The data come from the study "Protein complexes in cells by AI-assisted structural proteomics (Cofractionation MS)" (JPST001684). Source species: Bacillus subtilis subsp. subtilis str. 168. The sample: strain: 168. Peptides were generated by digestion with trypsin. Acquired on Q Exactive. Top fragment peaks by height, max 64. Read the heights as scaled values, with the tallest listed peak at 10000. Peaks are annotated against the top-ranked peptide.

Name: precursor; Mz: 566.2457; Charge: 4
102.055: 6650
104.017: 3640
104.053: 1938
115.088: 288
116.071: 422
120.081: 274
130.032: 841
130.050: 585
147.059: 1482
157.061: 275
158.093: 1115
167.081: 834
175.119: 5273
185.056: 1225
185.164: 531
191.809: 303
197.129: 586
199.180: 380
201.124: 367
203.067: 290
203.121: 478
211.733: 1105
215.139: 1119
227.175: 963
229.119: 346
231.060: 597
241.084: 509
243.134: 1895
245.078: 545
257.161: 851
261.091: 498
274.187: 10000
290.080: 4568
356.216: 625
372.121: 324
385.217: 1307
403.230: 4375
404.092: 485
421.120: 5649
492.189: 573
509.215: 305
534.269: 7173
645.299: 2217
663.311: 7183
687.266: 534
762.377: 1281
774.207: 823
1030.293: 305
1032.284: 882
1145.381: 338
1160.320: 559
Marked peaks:
| m/z | ion |
|---|---|
| 175.119 | y1 +R |
| 274.187 | y2 +V |
| 403.230 | y3 +E |
| 534.269 | y4 +M |
| 663.311 | y5 +E |
| 762.377 | y6 +V |
| 290.080 | b2 +C[+71.0371]D |
| 421.120 | b3 +M |
| 774.207 | b6 +VD[+23.9581]D |
| 1032.284 | b8 +EE |
| 1145.381 | b9 +L |
| 158.093 | y1-NH3 |
| 257.161 | y2-NH3 |
| 385.217 | y3-H2O |
| 645.299 | y5-H2O |
| 147.059 | a1 |
| 199.180 | LL-CO internal |
| 201.124 | VE-CO internal |
| 215.139 | EL-CO internal |
| 227.175 | LL internal |
| 229.119 | VE internal |
| 243.134 | EL internal |
| 245.078 | DE internal |
| 261.091 | EM internal |
| 356.216 | ELL internal |
| 102.055 | imm(E) |
| 104.053 | imm(M) |
Hits:
1. C(pam)DMVDDEELLELVEMEVR with an aluminium ion in place of three protons (+23.958 Da) (unlocalised) | 0.40